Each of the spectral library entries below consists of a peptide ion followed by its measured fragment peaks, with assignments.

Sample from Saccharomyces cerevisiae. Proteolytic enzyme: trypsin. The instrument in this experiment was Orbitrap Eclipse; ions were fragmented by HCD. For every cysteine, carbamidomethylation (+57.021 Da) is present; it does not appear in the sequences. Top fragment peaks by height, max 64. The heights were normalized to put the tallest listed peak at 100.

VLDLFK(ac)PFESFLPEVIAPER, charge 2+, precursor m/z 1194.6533
175.119 <5> = y1
181.206 <3>
181.317 <3>
181.563 <17>
181.573 <4>
185.165 <3> = a2
201.124 <2> = int(LD-CO)
213.161 <4> = b2
217.135 <4>
229.119 <5> = int(LD)
233.166 <2> = int(LF-CO)
242.187 <3>
261.160 <4> = int(LF)
270.182 <3>
294.953 <6>
318.182 <9> = int(FK(ac))
328.188 <23> = b3
342.203 <5> = int(LDL)
346.178 <2>
374.172 <5> = int(PFE)
376.188 <6> = int(DLF)
384.188 <2> = y3-NH3
393.215 <2>
401.216 <9> = y3
413.278 <4> = a4
417.252 <4>
430.233 <3>
431.266 <7> = int(LFK(ac))
441.272 <4> = b4
443.193 <2>
459.260 <2>
471.258 <2>
472.253 <12> = y4
475.256 <5>
489.272 <2> = int(LDLF)
498.292 <4>
544.277 <2> = int(K(ac)PFE)
546.294 <8> = int(DLFK(ac))
560.347 <3> = a5
580.279 <2>
585.338 <4> = y5
588.340 <4> = b5
608.273 <2> = int(PFESF)
645.364 <4>
646.365 <4>
659.379 <5>
684.405 <7> = y6
721.359 <5> = int(PFESFL)
730.450 <2> = a6
758.447 <4> = b6
910.500 <28> = y8
1023.581 <6> = y9
1117.536 <2>
1170.653 <6> = y10
1257.686 <15> = y11
1386.732 <7> = y12
1533.797 <6> = y13
1612.825 <2>
1613.840 <5> = y14-NH3
1630.853 <100> = y14
1800.960 <10> = y15
1801.960 <12> = y15 M+1
1894.959 <2>
1948.031 <5> = y16
Conf.: firm, 99%

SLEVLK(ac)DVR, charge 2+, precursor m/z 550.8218
110.071 <5>
120.081 <6>
126.091 <32> = K(ac)-NH3 immonium
129.103 <3>
133.086 <15>
136.076 <10>
143.118 <5> = K(ac) immonium
147.066 <4>
156.077 <3>
158.092 <3> = y1-NH3
159.092 <6>
173.129 <100> = a2
174.160 <4>
175.097 <3>
175.119 <17> = y1
177.113 <6>
181.561 <13>
181.571 <9>
183.113 <6> = b2-H2O
183.150 <3>
185.165 <4>
201.124 <50> = b2
213.088 <3>
215.139 <3>
217.062 <4>
229.119 <4> = int(EV)
235.119 <3>
245.077 <3>
274.188 <30> = y2
330.167 <31> = b3
336.706 <8> = y5++
387.182 <3>
389.215 <14> = y3
399.224 <4> = int(LK(ac)D)
405.191 <8>
412.220 <5>
415.731 <3>
423.202 <20>
429.234 <7> = b4
430.232 <10>
433.186 <8>
440.216 <3>
448.243 <3>
451.197 <15>
458.227 <9>
469.207 <8>
470.174 <4>
471.182 <8>
476.236 <7>
479.192 <24>
497.203 <28>
497.242 <3>
504.230 <4>
559.321 <30> = y4
576.276 <3>
586.371 <3>
643.341 <4>
672.339 <3>
672.405 <56> = y5
700.454 <3>
742.413 <3>
771.473 <52> = y6
882.505 <9> = y7-H2O
900.515 <74> = y7
Conf.: firm, 99%

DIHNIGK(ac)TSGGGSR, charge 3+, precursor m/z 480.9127
126.092 <100> = K(ac)-NH3 immonium
129.066 <5>
136.076 <17>
141.103 <6>
158.093 <8> = y1-NH3
171.077 <13>
173.129 <6>
175.120 <29> = y1
181.559 <6>
181.569 <34>
183.114 <6>
187.145 <43>
189.088 <15>
199.072 <8>
201.124 <18> = a2
212.140 <8>
213.994 <5>
215.140 <21>
217.083 <58>
221.129 <7>
228.135 <8>
230.151 <9>
240.135 <7>
243.135 <16>
245.077 <16>
247.109 <28>
252.110 <9>
258.146 <11>
319.173 <8> = y3
335.126 <11>
339.203 <7>
345.226 <9>
346.125 <16>
357.214 <6>
360.200 <8>
366.179 <15> = b3
376.195 <22> = y4
400.232 <10>
416.191 <5> = y5-NH3
433.217 <53> = y5
439.241 <6>
471.748 <7>
475.227 <10>
489.279 <6>
490.961 <12>
520.249 <57> = y6
543.325 <8>
565.309 <5> = a5
585.279 <6>
588.312 <16>
590.316 <8>
593.305 <25> = b5
604.306 <20>
621.296 <36> = y7
650.327 <17> = b6
667.353 <27>
687.379 <9>
703.375 <27>
715.412 <5>
718.357 <8>
719.372 <12>
772.398 <11>
774.401 <14>
790.408 <26>
Conf.: firm, 99%

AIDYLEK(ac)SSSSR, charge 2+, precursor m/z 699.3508
126.091 <25> = K(ac)-NH3 immonium
129.102 <3>
133.061 <5>
136.076 <23> = Y immonium
157.134 <63> = a2
171.113 <3>
172.072 <3>
174.160 <3>
175.119 <11> = y1
181.098 <4>
181.563 <20>
181.573 <5>
185.129 <21> = b2
199.108 <3>
229.119 <5> = int(ID)
243.134 <3> = int(LE)
249.160 <6>
251.103 <20> = int(DY-CO)
259.075 <3>
262.151 <4> = y2
277.086 <4>
279.099 <13> = int(DY)
282.146 <5> = b3-H2O
300.157 <63> = b3
317.151 <3>
334.177 <31>
349.184 <7> = y3
371.194 <3>
392.183 <12> = int(IDY)
413.240 <4> = int(LEK(ac))
435.225 <14> = a4
436.217 <15> = y4
463.220 <38> = b4
468.244 <6> = y8++
473.218 <5>
491.229 <3>
501.215 <3>
502.263 <11>
519.224 <10>
521.226 <3> = int(DYLE)
523.248 <43> = y5
534.258 <5>
547.219 <17>
565.231 <6>
576.306 <4> = b5
671.421 <4>
691.336 <3>
693.354 <51> = y6
723.317 <4>
804.386 <11> = y7-H2O
820.931 <3>
822.397 <100> = y7
822.485 <3>
853.430 <5>
859.417 <6>
917.465 <3> = y8-H2O
935.373 <3>
935.480 <65> = y8
966.413 <4>
1098.545 <34> = y9
1121.547 <4>
1195.559 <4> = y10-H2O
1196.561 <5> = y10-H2O M+1
1213.572 <86> = y10
Conf.: firm, 99%

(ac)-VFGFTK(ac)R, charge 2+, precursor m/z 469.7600
110.071 <3>
114.091 <12> = a1
120.081 <100> = F immonium
120.086 <2>
120.088 <1>
121.101 <2>
123.080 <1>
126.091 <11> = K(ac)-NH3 immonium
129.102 <1>
136.076 <3>
142.086 <3> = b1
143.118 <2> = K(ac) immonium
155.082 <1>
158.093 <2> = y1-NH3
175.119 <9> = y1
177.103 <8> = int(FG-CO)
181.562 <12>
181.572 <6>
183.149 <1>
199.180 <1>
205.097 <12> = int(FG)
213.993 <1>
228.135 <2>
239.090 <4>
241.999 <2>
242.150 <2>
244.094 <1>
265.086 <14>
272.161 <2> = int(TK(ac))
286.141 <1>
288.170 <1> = y4-H2O++
289.156 <7> = b2
297.174 <4> = y4++
300.156 <1>
316.680 <1> = y5-H2O++
328.199 <2> = y2-NH3
345.225 <6> = y2
346.177 <4> = b3
357.177 <1>
370.999 <3>
381.189 <2>
399.220 <4> = y6++
402.248 <1>
405.191 <2>
413.103 <1>
424.255 <1>
429.246 <3> = y3-NH3
446.273 <27> = y3
451.249 <5>
453.978 <2>
454.983 <2>
455.968 <1>
460.754 <2> = p-H2O++
465.964 <3>
479.980 <6>
480.963 <2>
490.961 <4>
551.295 <3>
593.341 <33> = y4
632.352 <4> = y5-H2O
633.341 <4> = y5-NH3
650.363 <89> = y5
721.401 <2>
797.431 <26> = y6
Conf.: firm, 99%

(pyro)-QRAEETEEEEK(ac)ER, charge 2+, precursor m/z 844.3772
153.769 <5>
175.119 <24> = y1
181.566 <100>
231.621 <5>
275.053 <7>
291.956 <6>
294.953 <15>
451.194 <7> = b4-NH3
468.221 <11> = b4
474.269 <19> = y3
552.323 <8>
603.311 <15> = y4
605.174 <6>
616.054 <7>
678.939 <8>
688.304 <17>
732.352 <11> = y5
790.410 <7>
814.867 <8>
823.369 <9>
826.393 <16>
835.368 <19> = p-H2O++
857.440 <7>
861.391 <11> = y6
956.392 <9> = b8
1085.439 <9> = b9
1091.482 <22> = y8
1169.827 <8>
1186.493 <7>
1215.491 <7>
1220.530 <17> = y9
1384.589 <9> = b11
1420.618 <9> = y11
1513.630 <11> = b12
Conf.: firm, 99%